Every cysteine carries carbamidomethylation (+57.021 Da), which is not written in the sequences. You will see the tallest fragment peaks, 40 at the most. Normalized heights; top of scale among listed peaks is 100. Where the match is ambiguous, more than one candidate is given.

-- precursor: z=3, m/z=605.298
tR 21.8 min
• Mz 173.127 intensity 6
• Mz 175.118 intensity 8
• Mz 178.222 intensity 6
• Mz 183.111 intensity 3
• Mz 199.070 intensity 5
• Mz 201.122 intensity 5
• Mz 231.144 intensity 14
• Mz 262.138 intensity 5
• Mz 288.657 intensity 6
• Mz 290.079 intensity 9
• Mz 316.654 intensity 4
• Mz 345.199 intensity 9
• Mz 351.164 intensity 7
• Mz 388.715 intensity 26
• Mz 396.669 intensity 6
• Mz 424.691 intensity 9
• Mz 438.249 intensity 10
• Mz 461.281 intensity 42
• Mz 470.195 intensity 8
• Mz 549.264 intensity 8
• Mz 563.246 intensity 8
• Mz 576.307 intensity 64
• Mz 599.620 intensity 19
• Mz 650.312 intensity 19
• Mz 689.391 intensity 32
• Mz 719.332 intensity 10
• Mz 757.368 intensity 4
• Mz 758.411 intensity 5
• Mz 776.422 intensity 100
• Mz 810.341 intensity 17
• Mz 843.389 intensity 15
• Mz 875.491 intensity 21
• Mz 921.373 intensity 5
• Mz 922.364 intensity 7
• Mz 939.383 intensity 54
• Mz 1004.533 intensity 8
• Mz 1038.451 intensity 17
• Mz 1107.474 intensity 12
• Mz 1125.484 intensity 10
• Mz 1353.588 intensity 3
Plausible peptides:
#1 KGDTFTCEVSIDGTKR 0.99
Chemical formula: C75H124N22O28S
Monoisotopic mass: 1812.8676 Da
Explained intensity: 93%
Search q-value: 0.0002
Stretches of unproven order: G2-D3, T4-F5, G13-K15
Peaks accounted for: 175.118 [y1 +R]; 461.281 [y4 +GTK]; 231.144 [y4++]; 576.307 [y5 +D]; 288.657 [y5++]; 689.391 [y6 +I]; 345.199 [y6++]; 776.422 [y7 +S]; 388.715 [y7++]; 875.491 [y8 +V]; 438.249 [y8++]; 1004.533 [y9 +E]; 757.368 [y13++]; 843.389 [y15++ +GD]; 549.264 [b5]; 650.312 [b6 +T]; 810.341 [b7 +C]; 939.383 [b8 +E]; 470.195 [b8++]; 1038.451 [b9 +V]; 1125.484 [b10 +S]; 563.246 [b10++]; 1353.588 [b12 +ID]; 758.411 [y7-H2O]; 316.654 [b6-H2O++]; 396.669 [b7-H2O++]; 921.373 [b8-H2O]; 922.364 [b8-NH3]; 1107.474 [b10-H2O]; 599.620 [parent-NH3+++]; 173.127 [int SI-CO]; 183.111 [int SI-H2O]; 201.122 [int SI]; 290.079 [int CE]

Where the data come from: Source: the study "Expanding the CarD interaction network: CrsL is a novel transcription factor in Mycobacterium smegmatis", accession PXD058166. The sample was prepared from Mycolicibacterium smegmatis. Sample details: material: cells; genotype: CarD-FLAG; treatment: anhydrotetracycline induction; dose: 1 ng/mL anhydrotetracycline; time: stationary phase (24 h); medium: Middlebrook 7H9 with 0.2% glycerol and 0.05% Tween 80; extract: anti-FLAG immunoprecipitation eluate. Peptides were produced with trypsin as the protease. Peptides were fragmented with HCD and the spectra were recorded on Orbitrap Fusion Lumos.